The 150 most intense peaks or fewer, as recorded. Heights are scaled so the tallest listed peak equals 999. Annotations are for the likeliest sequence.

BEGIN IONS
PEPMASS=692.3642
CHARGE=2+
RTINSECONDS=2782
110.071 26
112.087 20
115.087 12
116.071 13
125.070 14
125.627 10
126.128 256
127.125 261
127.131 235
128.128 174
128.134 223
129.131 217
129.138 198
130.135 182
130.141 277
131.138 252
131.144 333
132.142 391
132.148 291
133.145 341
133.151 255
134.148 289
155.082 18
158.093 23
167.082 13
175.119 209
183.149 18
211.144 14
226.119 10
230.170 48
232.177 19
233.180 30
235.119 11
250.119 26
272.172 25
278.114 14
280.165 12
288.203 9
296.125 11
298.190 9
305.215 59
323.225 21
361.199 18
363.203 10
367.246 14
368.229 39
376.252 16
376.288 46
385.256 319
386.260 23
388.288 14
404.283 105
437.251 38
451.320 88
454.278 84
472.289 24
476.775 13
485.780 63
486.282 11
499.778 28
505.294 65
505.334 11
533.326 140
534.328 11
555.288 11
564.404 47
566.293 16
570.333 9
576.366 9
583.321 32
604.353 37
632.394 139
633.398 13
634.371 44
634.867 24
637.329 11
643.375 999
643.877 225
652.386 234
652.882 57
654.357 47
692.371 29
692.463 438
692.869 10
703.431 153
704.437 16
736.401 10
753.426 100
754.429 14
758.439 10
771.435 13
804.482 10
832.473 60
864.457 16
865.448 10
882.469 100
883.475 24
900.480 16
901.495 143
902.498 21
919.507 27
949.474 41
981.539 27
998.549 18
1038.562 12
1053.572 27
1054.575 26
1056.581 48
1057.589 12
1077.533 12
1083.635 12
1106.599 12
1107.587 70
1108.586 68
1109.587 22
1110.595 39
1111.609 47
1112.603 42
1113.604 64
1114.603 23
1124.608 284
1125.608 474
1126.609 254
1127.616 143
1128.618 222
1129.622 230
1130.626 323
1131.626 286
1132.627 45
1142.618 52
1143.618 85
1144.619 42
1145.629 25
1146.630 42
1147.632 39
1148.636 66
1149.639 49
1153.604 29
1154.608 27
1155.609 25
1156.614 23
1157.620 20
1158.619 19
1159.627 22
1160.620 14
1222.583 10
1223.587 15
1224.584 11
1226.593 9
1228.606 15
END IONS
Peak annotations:
ion	m/z
y(1) +R	175.119
y(2) +L	288.203
y(3) +P	385.256
b(1) +[+304.2071]-V	404.283
b(2) +E	533.326
b(3) +V	632.394
b(4) +A	703.431
b(5) +E	832.473
y(1)-NH3	158.093
y(3)-H2O	367.246
y(3)-NH3	368.229
y(4)-H3PO4	454.278
y(5)-H3PO4	583.321
y(6)-H3PO4	654.357
y(7)-H3PO4	753.426
y(8)-H3PO4	882.469
b(6)-H3PO4	901.495
b(7)-H3PO4	998.549
a(1)	376.288
a(2)	505.334
a(5)	804.482
p-H3PO4 2+	643.375
internal PL-CO	183.149
internal PL	211.144
immonium R-NH3	112.087
intact tag	305.215
reporter	126.128
reporter	127.125
reporter	127.131
reporter	128.128
reporter	128.134
reporter	129.131
reporter	129.138
reporter	130.135
reporter	130.141
reporter	131.138
reporter	131.144
reporter	132.142
reporter	132.148
reporter	133.145
reporter	133.151
reporter	134.148
y(3) isotope	386.260
b(2) isotope	534.328
b(3) isotope	633.398
p-H3PO4 2+ isotope	643.877
b(4) isotope	704.437
y(7)-H3PO4 isotope	754.429
y(8)-H3PO4 isotope	883.475
b(6)-H3PO4 isotope	902.498
Likeliest peptide: [+304.2071]-VEVAES[+79.9663]PLR (confidence 99%)
Molecular formula: C51[13C]7H100N13[15N]2O21P
Theoretical neutral mass: 1382.7131 Da
Bonds covered: 8 of 8
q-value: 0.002
Taxon: Homo sapiens
Neutral mass: 1382.714 Da
Cleavage: one end was not made by the enzyme

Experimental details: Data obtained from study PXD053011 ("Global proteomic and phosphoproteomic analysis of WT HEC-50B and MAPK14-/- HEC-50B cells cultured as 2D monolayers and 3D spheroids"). Origin (species): Homo sapiens. Recorded for this sample: strain: HEC-50B; material: cells; time: 12 days culture; extract: phosphopeptides (Fe-NTA enrichment); mixed conditions: wild type and MAPK14 knockout, 2D monolayer and 3D spheroid; fraction: 4. Digestion of the proteins employed trypsin. Instrument and fragmentation method: Orbitrap Exploris 480, HCD.